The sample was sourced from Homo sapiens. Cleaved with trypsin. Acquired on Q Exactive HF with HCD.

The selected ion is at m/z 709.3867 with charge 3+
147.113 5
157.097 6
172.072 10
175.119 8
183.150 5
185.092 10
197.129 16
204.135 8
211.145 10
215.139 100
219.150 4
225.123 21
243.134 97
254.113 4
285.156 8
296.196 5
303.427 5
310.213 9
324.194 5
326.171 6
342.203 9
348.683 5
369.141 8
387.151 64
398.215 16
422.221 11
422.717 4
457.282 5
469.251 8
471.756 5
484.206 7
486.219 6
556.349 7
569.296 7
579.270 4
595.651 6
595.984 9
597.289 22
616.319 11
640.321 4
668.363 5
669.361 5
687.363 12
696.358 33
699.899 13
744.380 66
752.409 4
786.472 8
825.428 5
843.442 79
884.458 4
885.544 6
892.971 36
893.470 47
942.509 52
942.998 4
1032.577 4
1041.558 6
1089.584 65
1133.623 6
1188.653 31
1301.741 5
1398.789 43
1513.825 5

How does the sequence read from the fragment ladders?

A neutral mass of 2125.138 Da follows from the precursor at m/z 709.3867 with charge 3+.

y series from the C-terminal end, starting value H2O + H+ (19.018):
y1 147.113: +128.095 = K
y2 204.135: +57.022 = G
y3 398.215: +194.080 = H(+57.02)
y4 469.251: +71.036 = A
y5 616.319: +147.068 = F
y6 687.363: +71.044 = A
y7 744.380: +57.017 = G
y8 843.442: +99.062 = V
y9 942.509: +99.067 = V
y10 1089.584: +147.075 = F
y11 1188.653: +99.069 = V
y12 1301.741: +113.088 = L/I
y13 1398.789: +97.048 = P
y14 1513.825: +115.036 = D
MH+ - last y ion: 612.32 = residues left unassigned

With a proton (1.007) as the starting point, the b ladder from the N-terminus reads:
b2 243.134: +242.127 = a gap, perhaps E + L/I, or K + N
b3 342.203: +99.069 = V

Given the precursor mass, the b ion at 342.203 and the y ion at 1513.825 break bonds that are 271.12 apart: a gap, perhaps D + R

The steps fix <242.127>V<271.12>DPLVFVVGAFAH[+57.0215]GK, where a mass stands for residues that they leave open. Each L may be isoleucine.

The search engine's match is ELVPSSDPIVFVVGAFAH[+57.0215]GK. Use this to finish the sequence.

EL accounts for the 242.127 gap (calc. 242.127).
PSS accounts for the 271.12 gap (calc. 271.117).
Its calculated mass is 2125.121 Da, and the precursor gives 2125.138.

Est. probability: 0.90
Labelled peaks:
| m/z | ion |
|---|---|
| 147.113 | y1 |
| 157.097 | int. VG |
| 183.150 | int. PI-CO |
| 185.092 | int. PS |
| 197.129 | int. VP |
| 204.135 | y2 |
| 211.145 | int. PI |
| 215.139 | a2 |
| 225.123 | b2-H2O |
| 243.134 | b2 |
| 310.213 | int. LVP |
| 324.194 | b3-H2O |
| 326.171 | int. DPI |
| 342.203 | b3 |
| 387.151 | int. PSSD |
| 398.215 | y3 |
| 422.221 | y8++ |
| 457.282 | int. PIVF |
| 469.251 | y4 |
| 471.756 | y9++ |
| 484.206 | int. PSSDP |
| 556.349 | int. PIVFV |
| 595.651 | y17+++ |
| 595.984 | y17+++ iso1 |
| 597.289 | int. PSSDPI |
| 616.319 | y5 |
| 687.363 | y6 |
| 699.899 | y13++ |
| 744.380 | y7 |
| 843.442 | y8 |
| 884.458 | y17-NH3++ |
| 892.971 | y17++ |
| 893.470 | y17++ iso1 |
| 942.509 | y9 |
| 1089.584 | y10 |
| 1188.653 | y11 |
| 1301.741 | y12 |
| 1398.789 | y13 |
| 1513.825 | y14 |